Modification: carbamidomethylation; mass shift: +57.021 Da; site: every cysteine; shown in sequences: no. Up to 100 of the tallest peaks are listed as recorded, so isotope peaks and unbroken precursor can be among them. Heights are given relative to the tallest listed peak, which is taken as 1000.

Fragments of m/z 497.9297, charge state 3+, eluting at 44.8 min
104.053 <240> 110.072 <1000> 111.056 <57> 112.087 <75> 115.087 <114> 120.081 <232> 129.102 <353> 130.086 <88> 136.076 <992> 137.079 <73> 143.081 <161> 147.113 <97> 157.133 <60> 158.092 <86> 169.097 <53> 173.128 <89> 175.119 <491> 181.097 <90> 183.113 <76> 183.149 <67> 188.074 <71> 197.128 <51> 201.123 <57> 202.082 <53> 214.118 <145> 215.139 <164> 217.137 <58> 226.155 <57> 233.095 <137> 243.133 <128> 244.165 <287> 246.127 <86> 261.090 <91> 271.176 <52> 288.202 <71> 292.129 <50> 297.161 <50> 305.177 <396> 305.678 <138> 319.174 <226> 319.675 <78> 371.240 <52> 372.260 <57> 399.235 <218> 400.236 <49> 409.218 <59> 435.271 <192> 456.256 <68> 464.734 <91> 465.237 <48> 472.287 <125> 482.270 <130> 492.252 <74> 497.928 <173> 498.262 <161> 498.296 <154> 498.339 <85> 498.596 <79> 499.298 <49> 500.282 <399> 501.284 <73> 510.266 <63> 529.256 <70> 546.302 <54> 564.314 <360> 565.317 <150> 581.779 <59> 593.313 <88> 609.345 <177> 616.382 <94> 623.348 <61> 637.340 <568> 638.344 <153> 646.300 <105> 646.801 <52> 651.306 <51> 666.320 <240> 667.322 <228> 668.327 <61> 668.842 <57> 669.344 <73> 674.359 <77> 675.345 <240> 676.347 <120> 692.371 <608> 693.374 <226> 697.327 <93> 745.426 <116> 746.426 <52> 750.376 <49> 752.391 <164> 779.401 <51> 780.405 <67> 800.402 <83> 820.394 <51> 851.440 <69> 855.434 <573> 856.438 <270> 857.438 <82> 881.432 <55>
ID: RLETHYQEFLR
Reliability: 99%
Modifications: none
Theoretical neutral mass: 1490.7630 Da
Share of listed intensity explained: 62%
Bond coverage: 8 of 10
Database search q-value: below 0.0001
From protein: Desmoplakin a (LOC127373778, A0A8C4HWH1)
Position in protein: 584-594
Species: Dicentrarchus labrax
Measured neutral mass: 1490.767 Da
Residues the ladder does not order: R1-E3
Interpreted peaks:
110.072: imm(H)
136.076: imm(Y)
692.371: y5
855.434: y6
637.340: b5
175.119: y1
500.282: b4
564.314: y4
856.438: y6 isotope
675.345: y5-NH3
120.081: imm(F)
319.174: b5 2+
693.374: y5 isotope
399.235: b3
435.271: y3
609.345: a5
497.928: precursor 3+
215.139: int. LE-CO
498.262: precursor 3+ isotope
638.344: b5 isotope
565.317: y4 isotope
482.270: b4-H2O
243.133: int. LE
472.287: a4
676.347: y5-NH3 isotope
464.734: b7 2+
158.092: y1-NH3
800.402: b6
857.438: y6 2nd isotope
498.596: precursor 3+ 2nd isotope
319.675: b5 2+ isotope
674.359: y5-H2O
112.087: imm(R-NH3)
492.252: precursor-NH3 3+
137.079: imm(Y) isotope
501.284: b4 isotope
288.202: y2
529.256: b8 2+
546.302: y4-H2O
371.240: a3
271.176: y2-NH3
292.129: int. YQ
400.236: b3 isotope
465.237: b7 2+ isotope

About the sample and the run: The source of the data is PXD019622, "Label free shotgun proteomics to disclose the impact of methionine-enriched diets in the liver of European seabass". This sample is of Dicentrarchus labrax origin. Sample details: material: liver; time: 85 days of feeding. The peptides come from proteins digested with trypsin. Tandem mass spectra were obtained on Q Exactive.